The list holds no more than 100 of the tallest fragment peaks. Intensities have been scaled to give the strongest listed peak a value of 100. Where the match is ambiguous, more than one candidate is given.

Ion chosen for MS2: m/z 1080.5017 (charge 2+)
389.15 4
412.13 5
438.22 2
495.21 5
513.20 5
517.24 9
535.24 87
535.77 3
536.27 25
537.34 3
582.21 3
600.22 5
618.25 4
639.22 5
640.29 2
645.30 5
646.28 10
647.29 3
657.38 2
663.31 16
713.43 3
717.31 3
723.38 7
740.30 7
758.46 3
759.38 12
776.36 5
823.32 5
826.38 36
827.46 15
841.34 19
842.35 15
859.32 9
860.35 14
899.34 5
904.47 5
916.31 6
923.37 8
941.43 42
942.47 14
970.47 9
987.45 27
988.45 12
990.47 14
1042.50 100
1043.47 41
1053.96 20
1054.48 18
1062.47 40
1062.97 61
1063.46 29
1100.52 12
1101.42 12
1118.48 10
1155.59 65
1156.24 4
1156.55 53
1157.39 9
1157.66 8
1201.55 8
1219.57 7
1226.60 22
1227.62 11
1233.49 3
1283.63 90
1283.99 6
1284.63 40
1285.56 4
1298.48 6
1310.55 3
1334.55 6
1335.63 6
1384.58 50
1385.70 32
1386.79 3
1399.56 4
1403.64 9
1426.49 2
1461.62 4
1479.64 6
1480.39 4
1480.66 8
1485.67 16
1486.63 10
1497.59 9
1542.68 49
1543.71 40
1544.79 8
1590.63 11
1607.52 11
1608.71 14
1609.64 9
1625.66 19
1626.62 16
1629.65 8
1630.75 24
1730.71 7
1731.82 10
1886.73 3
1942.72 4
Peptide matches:
#1 EWNTSGTTGALTDYQPYGAK [99%]
Modifications: none
Calculated monoisotopic mass: 2158.9807 Da
Precursor mass error: +3.8 ppm
Intensity explained: 66%
Bond coverage: 15 of 19
Organism: Acidithiobacillus caldus
Interpreted peaks: y4 438.22 | y5 535.24 | y6 663.31 | y7 826.38 | y8 941.43 | y9 1042.50 | y10 1155.59 | y11 1226.60 | y12 1283.63 | y13 1384.58 | y14 1485.67 | y15 1542.68 | y16 1629.65 | y17 1730.71 | b5 618.25 | b7 776.36 | b11 1118.48 | b12 1219.57 | b13 1334.55 | b14 1497.59 | b15 1625.66 | b18 1942.72 | y5-18 517.24 | y6-18 645.30 | y6-17 646.28 | b3-18 412.13 | b4-18 513.20 | b5-18 600.22 | b6-18 657.38 | b7-17 759.38 | b8-18 859.32 | b8-17 860.35 | b9-18 916.31 | b10-18 987.45 | b11-18 1100.52 | b11-17 1101.42 | b12-18 1201.55 | b14-18 1479.64 | b14-17 1480.66 | b15-17 1608.71 | y8-18 or y18^2+ 923.37 | y7 M+1 827.46 | y8 M+1 942.47 | b10-18 M+1 988.45 | y9 M+1 1043.47 | y11 M+1 1227.62 | b13 M+1 1335.63 | y13 M+1 1385.70 | y14 M+1 1486.63 | y15 M+1 1543.71 | b15-17 M+1 1609.64 | b15 M+1 1626.62

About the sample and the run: The sample was prepared from Acidithiobacillus caldus. Recorded for this sample: material: planktonic cells. Proteolysis was carried out with trypsin. Acquired on LTQ Orbitrap Elite. Expect fragment mass errors of up to 0.5 m/z.